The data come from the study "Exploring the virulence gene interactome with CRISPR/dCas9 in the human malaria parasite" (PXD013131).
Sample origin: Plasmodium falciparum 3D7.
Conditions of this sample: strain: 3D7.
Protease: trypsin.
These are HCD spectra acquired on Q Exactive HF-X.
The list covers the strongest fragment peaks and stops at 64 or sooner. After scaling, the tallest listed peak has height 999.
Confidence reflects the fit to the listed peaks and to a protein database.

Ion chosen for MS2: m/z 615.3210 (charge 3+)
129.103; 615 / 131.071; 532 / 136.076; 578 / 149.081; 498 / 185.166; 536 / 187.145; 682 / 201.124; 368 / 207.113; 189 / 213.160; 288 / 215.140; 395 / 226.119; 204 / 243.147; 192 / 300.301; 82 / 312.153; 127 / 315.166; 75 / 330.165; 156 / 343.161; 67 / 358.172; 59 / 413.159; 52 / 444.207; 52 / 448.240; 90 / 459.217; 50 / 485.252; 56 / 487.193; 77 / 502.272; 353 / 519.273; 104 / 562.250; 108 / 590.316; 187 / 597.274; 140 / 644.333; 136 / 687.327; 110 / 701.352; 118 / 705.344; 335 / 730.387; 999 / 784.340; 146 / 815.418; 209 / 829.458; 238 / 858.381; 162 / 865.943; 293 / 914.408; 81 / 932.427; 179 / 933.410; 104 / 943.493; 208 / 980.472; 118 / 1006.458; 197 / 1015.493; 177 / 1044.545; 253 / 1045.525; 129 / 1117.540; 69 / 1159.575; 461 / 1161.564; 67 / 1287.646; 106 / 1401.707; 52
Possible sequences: {"ITDINKDTNVDLNNVR": 0.99}
Elemental formula: C76H130N24O29 | Error: -1.3 ppm | Intensity explained: 47% | Backbone bonds with an ion: 11 of 15 | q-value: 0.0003 | Protein's organism: Plasmodium falciparum | Observed mass: 1842.941 Da
Assigned peaks:
* 502.272 = y4+
* 730.387 = y6+
* 829.458 = y7+
* 943.493 = y8+
* 1044.545 = y9+
* 1159.575 = y10+
* 1287.646 = y11+
* 644.333 = y11++
* 1401.707 = y12+
* 701.352 = y12++
* 815.418 = y14++
* 865.943 = y15++
* 215.140 = b2+
* 330.165 = b3+
* 1015.493 = b9+
* 485.252 = y4-NH3+
* 312.153 = b3-H2O+
* 187.145 = a2+
* 243.147 = internal NK
* 315.166 = internal TNV
* 343.161 = internal DIN
* 358.172 = internal NKD
* 444.207 = internal TDIN
* 459.217 = internal NKDT